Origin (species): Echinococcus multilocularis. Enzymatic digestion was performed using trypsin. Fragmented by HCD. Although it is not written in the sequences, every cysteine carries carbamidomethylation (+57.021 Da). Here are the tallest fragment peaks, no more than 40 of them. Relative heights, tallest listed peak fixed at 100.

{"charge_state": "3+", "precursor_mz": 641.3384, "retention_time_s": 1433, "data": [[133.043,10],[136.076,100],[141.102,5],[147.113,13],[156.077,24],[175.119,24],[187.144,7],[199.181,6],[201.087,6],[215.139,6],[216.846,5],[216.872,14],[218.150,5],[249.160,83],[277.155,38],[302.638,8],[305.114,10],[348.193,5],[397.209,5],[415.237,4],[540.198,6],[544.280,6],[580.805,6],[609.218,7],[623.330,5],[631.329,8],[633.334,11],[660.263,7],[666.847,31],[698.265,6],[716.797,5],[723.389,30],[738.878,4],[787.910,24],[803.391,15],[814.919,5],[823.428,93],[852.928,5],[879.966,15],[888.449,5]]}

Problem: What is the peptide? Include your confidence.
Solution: YLAEIATASERDEVAKR
Chance of being right: 99%

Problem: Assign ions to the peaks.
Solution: 136.076 -> immonium Y | 175.119 -> y1 | 201.087 -> internal AE | 249.160 -> a2 | 277.155 -> b2 | 348.193 -> b3 | 580.805 -> y10^2 | 631.329 -> y11^2 | 666.847 -> y12^2 | 723.389 -> y13^2 | 787.910 -> y14^2 | 814.919 -> y15-NH3^2 | 823.428 -> y15^2 | 879.966 -> y16^2

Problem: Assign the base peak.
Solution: The ion at m/z 136.076 is immonium Y, corresponding to the immonium ion of tyrosine.

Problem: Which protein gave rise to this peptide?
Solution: 14-3-3 protein epsilon (EmuJ_000231300, A0A087W1V5), residues 135 to 151.